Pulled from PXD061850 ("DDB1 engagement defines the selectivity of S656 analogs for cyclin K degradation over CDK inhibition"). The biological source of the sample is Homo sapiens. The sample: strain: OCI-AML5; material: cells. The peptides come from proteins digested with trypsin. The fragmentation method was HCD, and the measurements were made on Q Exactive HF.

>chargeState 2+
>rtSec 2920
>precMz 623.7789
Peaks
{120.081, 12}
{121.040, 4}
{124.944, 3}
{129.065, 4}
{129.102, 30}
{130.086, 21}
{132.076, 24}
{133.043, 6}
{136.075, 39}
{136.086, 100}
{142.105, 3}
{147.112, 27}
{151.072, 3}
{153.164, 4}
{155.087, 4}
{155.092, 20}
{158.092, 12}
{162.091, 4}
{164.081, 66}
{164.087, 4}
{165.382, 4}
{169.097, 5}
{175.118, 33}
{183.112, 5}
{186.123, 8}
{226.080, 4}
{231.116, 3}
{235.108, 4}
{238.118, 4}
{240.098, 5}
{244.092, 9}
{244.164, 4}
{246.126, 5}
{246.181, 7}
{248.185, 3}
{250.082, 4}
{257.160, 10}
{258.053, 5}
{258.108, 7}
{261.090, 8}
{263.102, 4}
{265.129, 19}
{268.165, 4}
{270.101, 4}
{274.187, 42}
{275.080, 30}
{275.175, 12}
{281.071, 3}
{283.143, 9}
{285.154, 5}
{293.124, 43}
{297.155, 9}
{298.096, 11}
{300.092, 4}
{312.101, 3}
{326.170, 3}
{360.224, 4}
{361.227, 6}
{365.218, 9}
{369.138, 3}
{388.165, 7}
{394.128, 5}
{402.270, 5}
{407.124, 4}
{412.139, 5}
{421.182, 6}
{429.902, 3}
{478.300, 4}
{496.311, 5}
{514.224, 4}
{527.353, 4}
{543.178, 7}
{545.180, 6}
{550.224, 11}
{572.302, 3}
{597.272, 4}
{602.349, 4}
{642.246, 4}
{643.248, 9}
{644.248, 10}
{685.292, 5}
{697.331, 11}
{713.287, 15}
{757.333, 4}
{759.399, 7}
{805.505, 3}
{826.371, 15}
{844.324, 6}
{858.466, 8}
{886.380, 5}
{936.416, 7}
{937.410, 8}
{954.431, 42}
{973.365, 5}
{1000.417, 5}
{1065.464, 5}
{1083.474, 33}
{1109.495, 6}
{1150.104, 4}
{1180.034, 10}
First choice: (+26)-HEQEYMEVR - moderate, 75%; else other - very low, 25%
Measured neutral mass: 1245.543 Da
Annotation: 175.118 [y1], 274.187 [y2], 697.331 [y5], 826.371 [y6], 954.431 [y7], 1083.474 [y8], 164.081 [b1], 293.124 [b2], 421.182 [b3], 550.224 [b4], 713.287 [b5], 844.324 [b6], 973.365 [b7], 158.092 [y1-17], 257.160 [y2-17], 936.416 [y7-18], 937.410 [y7-17], 1065.464 [y8-18], 136.086 [a1], 265.129 [a2], 685.292 [a5], 240.098 [internal-EQ-18], 258.108 [internal-EQ], 261.090 [internal-ME], 136.075 [immonium Y]